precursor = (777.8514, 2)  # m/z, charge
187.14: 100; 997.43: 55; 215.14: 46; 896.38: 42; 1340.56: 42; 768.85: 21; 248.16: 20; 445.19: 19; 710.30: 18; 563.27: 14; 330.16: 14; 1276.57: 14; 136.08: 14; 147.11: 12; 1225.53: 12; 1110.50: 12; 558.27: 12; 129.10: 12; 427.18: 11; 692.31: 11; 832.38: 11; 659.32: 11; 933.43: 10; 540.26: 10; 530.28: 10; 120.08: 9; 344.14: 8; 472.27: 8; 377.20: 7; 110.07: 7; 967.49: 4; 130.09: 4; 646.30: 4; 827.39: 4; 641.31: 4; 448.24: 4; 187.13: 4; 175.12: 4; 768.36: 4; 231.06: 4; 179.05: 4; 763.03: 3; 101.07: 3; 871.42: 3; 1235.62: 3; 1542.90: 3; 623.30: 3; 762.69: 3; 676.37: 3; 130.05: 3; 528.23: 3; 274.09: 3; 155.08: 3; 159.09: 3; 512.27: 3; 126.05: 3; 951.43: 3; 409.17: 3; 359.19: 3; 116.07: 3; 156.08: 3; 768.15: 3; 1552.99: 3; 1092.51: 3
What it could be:
#1 TLDDLTWM[Oxidation]DAETK	high, 99%
Modified residues: oxidation on M8
Elemental formula: C66H103N15O26S
Calculated mass: 1553.6919 Da
Precursor error: -2.4 ppm
Share of listed intensity explained: 82%
Species: Homo sapiens
Precursor neutral mass: 1553.688 Da
Order not shown by the fragments: T1-L2
Matched peaks: y1 = 147.11; y2 = 248.16; y3 = 377.20; y4 = 448.24; y5 = 563.27; y6 = 710.30; y7 = 896.38; y8 = 997.43; y9 = 1110.50; y10 = 1225.53; y11 = 1340.56; b2 = 215.14; b3 = 330.16; b4 = 445.19; b5 = 558.27; b6 = 659.32; y1-18 = 129.10; y1-17 = 130.09; y3-18 = 359.19; y6-64 = 646.30; y7-64 = 832.38; y8-64 = 933.43; y9-18 = 1092.51; y11-64 = 1276.57; b4-18 = 427.18; b5-18 = 540.26; b6-18 = 641.31; b7-18 = 827.39; a2 = 187.14; a5 = 530.28; p-18(2+) = 768.85; internal-DD = 231.06; internal-LDD = 344.14; immonium W = 159.09

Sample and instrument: This sample is of Homo sapiens origin. Sample details: material: urine. Acquired with HCD fragmentation.